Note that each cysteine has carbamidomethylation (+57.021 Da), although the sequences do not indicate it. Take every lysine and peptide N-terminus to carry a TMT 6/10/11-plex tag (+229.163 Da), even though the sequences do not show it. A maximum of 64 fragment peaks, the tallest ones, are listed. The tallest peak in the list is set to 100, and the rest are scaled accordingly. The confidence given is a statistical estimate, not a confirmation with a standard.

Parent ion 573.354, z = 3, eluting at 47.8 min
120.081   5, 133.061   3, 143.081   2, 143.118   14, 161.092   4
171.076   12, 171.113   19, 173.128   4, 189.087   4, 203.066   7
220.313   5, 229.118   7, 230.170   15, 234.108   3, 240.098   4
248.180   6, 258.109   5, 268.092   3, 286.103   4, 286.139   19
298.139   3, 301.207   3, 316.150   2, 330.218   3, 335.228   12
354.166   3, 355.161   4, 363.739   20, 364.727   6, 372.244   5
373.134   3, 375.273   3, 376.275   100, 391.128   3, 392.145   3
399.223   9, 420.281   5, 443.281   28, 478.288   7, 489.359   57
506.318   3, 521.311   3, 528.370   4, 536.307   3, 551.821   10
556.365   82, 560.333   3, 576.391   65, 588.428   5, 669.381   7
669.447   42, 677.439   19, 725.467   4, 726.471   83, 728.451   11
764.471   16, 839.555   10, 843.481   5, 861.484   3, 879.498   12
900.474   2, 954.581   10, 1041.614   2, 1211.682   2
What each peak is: 376.275 [y1]; 489.359 [y2]; 576.391 [y3]; 677.439 [y4]; 764.471 [y5]; 879.498 [y6]; 301.207 [b1]; 372.244 [b2]; 443.281 [b3]; 556.365 [b4]; 669.447 [b5]; 726.471 [b6]; 839.555 [b7]; 954.581 [b8]; 1041.614 [b9]; 330.218 [y4-18(2+)]; 861.484 [y6-18]; 1211.682 [b11-18]; 528.370 [a4]; 143.081 [int AA]; 143.118 [int LG-28]; 161.092 [int ST-28]; 171.076 [int ST-18]; 171.113 [int LG]; 189.087 [int ST]; 203.066 [int DS]; 229.118 [int LD]; 286.139 [int GLD]; 298.139 [int LDS-18]; 316.150 [int LDS]; 399.223 [int LGLD]; 230.170 [intact tag]
Assignment: AAALLGLDSTSIK - 99%
PTMs: only the fixed ones
Explained intensity: 80%
Backbone bonds with an ion: 12 of 12
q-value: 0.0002
Measured neutral mass: 1717.040 Da
Order not shown by the fragments: none

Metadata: In terms of species, the sample is from Oceanidesulfovibrio marinus. Sample conditions: run type: fraction series; strain: CS1; material: cells. The digestion used trypsin. The spectra come from Q Exactive Plus, and fragmentation was by HCD.